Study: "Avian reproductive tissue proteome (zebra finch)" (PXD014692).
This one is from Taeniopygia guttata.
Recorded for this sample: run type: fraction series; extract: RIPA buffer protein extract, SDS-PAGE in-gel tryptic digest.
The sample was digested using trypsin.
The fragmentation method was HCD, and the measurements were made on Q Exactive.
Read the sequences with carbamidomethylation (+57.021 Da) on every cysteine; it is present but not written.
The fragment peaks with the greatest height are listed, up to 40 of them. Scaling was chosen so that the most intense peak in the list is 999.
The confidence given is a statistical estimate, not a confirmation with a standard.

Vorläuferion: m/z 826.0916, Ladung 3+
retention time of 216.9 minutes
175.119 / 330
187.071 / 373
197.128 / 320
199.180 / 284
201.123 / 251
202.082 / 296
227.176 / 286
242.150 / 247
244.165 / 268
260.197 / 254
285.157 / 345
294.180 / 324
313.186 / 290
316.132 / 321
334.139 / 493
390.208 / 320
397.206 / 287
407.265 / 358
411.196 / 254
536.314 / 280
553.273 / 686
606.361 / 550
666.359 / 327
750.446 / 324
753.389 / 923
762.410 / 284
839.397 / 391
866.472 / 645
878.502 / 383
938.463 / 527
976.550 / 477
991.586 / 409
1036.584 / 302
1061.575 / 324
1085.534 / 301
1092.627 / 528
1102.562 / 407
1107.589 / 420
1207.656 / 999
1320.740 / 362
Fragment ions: 260.197: y2 +LK, 407.265: y3 +F, 606.361: y5 +AQ, 976.550: y8 +EQI, 1107.589: y9 +M, 397.206: b4, 839.397: b8, 938.463: b9 +V, 1085.534: b10 +F, 313.186: int. QIA
Assignment: IPDAPPTM(+15.99)VFK(+27.99)QMEQIAQFLK - 35%